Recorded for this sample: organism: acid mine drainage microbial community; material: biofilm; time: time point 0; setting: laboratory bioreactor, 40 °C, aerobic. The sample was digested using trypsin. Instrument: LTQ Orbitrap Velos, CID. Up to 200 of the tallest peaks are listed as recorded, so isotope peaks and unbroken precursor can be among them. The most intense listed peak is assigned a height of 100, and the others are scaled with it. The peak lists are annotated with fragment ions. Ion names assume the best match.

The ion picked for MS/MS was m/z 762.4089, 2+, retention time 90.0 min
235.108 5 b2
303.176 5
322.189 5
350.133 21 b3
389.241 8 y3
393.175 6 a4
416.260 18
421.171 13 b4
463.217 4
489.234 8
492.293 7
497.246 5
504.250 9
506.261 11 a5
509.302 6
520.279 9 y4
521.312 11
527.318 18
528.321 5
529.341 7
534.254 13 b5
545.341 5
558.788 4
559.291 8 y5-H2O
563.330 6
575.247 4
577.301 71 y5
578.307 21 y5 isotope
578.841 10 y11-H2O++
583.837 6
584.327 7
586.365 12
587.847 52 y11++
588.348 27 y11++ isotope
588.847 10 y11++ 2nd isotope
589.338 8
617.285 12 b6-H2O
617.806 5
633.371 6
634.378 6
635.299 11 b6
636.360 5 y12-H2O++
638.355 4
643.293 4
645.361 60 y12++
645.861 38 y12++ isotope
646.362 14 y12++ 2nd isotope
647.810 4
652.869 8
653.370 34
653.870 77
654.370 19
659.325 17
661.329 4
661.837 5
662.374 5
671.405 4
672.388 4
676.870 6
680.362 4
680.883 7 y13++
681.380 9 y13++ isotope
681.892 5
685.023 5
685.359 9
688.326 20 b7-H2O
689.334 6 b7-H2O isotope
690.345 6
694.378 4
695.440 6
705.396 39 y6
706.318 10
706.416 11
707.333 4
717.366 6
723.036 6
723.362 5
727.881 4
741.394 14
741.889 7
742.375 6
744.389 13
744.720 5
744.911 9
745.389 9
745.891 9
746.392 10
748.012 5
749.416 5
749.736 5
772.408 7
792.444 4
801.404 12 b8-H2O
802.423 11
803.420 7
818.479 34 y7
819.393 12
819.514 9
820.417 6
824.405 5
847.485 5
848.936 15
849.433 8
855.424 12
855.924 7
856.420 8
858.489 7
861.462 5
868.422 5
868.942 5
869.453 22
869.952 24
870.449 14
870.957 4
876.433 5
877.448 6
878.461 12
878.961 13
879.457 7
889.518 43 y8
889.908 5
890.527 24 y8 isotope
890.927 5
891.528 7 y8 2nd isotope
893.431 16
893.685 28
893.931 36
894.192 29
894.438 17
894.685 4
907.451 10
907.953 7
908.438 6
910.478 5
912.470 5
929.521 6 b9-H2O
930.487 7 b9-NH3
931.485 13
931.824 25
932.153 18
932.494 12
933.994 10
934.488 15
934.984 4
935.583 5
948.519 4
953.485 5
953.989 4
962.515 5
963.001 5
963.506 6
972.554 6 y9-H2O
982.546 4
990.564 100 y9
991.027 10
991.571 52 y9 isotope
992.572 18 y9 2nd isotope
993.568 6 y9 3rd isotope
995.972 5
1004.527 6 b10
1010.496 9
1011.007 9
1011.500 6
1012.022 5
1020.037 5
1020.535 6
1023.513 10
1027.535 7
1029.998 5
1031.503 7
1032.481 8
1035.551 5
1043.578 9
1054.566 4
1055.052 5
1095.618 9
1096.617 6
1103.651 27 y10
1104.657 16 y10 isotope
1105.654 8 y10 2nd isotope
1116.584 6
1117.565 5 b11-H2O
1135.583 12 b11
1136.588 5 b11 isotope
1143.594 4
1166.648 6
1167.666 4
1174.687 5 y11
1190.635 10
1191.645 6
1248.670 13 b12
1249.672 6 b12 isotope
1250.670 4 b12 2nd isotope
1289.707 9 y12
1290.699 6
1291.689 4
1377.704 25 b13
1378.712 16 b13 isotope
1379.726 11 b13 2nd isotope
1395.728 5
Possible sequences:
  YADALTALKGMLEK 99%
Precursor error: -2.1 ppm
Matched intensity: 43%